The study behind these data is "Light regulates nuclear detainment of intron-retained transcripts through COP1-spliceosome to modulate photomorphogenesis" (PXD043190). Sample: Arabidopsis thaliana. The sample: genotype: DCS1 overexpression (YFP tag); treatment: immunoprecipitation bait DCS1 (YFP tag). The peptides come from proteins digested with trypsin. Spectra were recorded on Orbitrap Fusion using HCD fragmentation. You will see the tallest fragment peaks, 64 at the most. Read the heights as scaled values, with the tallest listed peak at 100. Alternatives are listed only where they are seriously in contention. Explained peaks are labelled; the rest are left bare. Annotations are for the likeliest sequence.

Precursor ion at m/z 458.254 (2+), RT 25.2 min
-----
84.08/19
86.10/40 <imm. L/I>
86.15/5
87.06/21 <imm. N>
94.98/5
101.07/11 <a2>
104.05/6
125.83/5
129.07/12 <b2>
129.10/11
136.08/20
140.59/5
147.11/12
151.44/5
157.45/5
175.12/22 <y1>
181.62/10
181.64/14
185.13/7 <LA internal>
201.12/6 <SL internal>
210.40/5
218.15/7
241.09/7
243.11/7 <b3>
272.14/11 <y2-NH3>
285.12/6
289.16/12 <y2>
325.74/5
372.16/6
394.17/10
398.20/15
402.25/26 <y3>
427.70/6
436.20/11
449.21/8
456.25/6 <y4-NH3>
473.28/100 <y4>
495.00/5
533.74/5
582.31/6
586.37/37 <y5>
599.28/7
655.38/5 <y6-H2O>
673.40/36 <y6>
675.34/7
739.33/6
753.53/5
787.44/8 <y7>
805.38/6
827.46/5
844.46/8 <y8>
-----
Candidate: AGNSLALNR (99%)
Intensity explained: 59%
Cleavages seen: 8 of 8
Neutral mass: 914.493 Da
Residues the ladder does not order: none